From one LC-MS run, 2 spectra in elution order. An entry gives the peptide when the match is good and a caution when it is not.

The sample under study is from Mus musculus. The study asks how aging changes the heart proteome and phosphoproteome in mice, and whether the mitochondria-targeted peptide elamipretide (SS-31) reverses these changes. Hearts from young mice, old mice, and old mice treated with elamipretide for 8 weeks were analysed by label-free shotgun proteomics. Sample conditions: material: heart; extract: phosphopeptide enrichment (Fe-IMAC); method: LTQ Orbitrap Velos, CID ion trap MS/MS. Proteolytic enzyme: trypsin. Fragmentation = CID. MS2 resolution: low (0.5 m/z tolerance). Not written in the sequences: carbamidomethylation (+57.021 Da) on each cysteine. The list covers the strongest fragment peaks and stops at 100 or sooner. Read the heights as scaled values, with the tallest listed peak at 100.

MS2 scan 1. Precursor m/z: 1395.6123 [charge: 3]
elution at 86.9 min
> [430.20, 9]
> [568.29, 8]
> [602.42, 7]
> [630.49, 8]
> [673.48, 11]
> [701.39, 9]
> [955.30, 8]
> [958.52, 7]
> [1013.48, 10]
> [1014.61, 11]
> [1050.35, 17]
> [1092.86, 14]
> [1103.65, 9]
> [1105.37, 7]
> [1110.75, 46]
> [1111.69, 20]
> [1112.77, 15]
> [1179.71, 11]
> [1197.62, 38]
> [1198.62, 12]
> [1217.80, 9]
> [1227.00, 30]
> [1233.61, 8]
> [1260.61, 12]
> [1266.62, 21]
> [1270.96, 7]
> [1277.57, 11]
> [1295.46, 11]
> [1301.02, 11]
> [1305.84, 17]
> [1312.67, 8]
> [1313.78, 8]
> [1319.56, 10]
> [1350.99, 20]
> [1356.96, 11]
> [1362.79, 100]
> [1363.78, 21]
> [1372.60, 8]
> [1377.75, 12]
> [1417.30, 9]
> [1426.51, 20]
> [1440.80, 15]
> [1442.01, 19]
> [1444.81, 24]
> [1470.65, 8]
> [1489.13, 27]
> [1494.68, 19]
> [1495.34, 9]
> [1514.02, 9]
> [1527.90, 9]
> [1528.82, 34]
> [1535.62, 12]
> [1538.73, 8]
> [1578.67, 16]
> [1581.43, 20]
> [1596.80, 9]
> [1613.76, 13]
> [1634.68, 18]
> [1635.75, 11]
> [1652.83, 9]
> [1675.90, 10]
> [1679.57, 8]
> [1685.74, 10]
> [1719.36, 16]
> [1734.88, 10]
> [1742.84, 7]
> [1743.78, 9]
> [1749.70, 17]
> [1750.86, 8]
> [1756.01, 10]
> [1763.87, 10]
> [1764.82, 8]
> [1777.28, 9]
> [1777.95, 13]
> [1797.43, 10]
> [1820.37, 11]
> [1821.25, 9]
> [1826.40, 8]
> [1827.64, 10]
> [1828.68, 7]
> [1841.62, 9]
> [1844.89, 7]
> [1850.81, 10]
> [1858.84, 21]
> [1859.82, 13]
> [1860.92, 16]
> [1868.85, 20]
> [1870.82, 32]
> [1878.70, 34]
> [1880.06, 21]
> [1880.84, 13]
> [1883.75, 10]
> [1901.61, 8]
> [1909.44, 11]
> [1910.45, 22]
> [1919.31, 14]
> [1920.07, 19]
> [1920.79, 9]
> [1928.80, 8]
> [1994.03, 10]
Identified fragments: y(6) (630.49); y(7) +A (701.39); y(10) +PSQ (1013.48); y(11) +P (1110.75); y(12) +S (1197.62); y(13) +D (1312.67); y(14) +Q (1440.80); y(15) +S (1527.90); y(17) +ES (1743.78); y(18) +D (1858.84); y(32)^2 (1756.01); y(35)^3 +GQD (1270.96); b(11) (1295.46); b(14) +EEV (1652.83); b(32)^2 (1777.28); y(16)-H2O (1596.80); b(11)-H2O (1277.57); b(13)-H2O (1535.62); b(15)-H2O (1749.70); y(4) or b(4) (430.20); b(23)-H2O^2 or y(37)-H3PO4^3 (1319.56); y(27)^2 or b(26)-H3PO4^2 (1444.81); b(16)-H2O or b(35)-H3PO4^2 (1878.70); y(11) isotope (1111.69); y(12) isotope (1198.62); y(13) isotope (1313.78); b(15)-H2O isotope (1750.86); y(18) isotope (1859.82)
Peptide call: EGWGQDRLGS[Phospho]EEEVDEDLTVDESSQDSPPSQASLTPGR at M+2 (moderate, 65%); else EGWGQDRLGSEEEVDEDLT[Phospho]VDESSQDSPPSQASLTPGR at M+2 (very weak, 5%)
The fragments leave the site open.

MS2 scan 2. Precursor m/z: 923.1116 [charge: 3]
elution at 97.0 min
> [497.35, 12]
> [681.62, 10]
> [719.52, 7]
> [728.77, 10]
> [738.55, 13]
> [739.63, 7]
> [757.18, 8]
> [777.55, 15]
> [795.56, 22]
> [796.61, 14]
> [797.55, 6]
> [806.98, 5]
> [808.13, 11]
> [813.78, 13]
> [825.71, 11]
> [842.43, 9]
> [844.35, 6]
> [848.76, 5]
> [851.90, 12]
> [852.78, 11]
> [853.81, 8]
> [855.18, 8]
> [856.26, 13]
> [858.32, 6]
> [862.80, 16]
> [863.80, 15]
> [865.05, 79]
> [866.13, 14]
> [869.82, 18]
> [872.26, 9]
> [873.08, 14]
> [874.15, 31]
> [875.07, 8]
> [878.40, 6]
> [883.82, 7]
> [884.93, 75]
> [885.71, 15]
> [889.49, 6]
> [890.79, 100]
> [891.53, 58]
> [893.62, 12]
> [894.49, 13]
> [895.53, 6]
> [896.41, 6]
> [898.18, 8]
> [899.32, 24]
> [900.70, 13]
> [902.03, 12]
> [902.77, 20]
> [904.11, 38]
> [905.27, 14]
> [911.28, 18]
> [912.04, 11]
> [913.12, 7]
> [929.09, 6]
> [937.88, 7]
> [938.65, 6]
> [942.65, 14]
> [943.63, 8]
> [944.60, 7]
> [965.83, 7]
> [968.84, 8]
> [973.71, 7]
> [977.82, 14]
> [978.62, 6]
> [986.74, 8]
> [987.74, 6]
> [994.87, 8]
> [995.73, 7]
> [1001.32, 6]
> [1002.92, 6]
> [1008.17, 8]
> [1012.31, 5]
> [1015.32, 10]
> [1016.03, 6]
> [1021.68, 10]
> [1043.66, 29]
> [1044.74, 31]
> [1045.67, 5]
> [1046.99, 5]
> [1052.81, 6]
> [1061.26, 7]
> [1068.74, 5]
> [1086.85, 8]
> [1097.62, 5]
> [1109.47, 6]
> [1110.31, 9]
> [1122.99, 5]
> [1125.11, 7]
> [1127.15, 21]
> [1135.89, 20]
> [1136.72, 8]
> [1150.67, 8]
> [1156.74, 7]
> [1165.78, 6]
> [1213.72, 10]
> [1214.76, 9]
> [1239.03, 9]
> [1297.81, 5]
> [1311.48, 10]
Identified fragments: y(5) (497.35); y(7) +PS (681.62); y(8) +G (738.55); y(9) +G (795.56); y(10) +F (942.65); y(13) +GLT (1213.72); b(17)^2 (862.80); b(19)^2 +TF (986.74); b(20)^2 +G (1015.32); b(23)^2 +GPS (1135.89); b(8)-H2O (842.43); b(17)-H3PO4^2 (813.78); b(19)-H3PO4^2 (937.88); b(21)-H3PO4^2 (994.87); b(23)-H3PO4^2 (1086.85); b(15)^2 or y(9)-H2O (777.55); y(27)^3 or b(18)-H2O^2 (904.11); y(11) or b(21)^2 (1043.66); y(8) isotope (739.63); y(9) isotope (796.61); y(10) isotope (943.63); y(13) isotope (1214.76)
Peptide call: GPRPGS[Phospho]LDYSSGEGLGLTFGGPSPGPVK at M+1 (weak, 45%); else GPRPGSLDYS[Phospho]SGEGLGLTFGGPSPGPVK at M+1 (very weak, 25%); else GPRPGSLDYSS[Phospho]GEGLGLTFGGPSPGPVK at M+1 (very weak, 15%); else GPRPGSLDY[Phospho]SSGEGLGLTFGGPSPGPVK at M+1 (very weak, 5%)
The fragments leave the site open.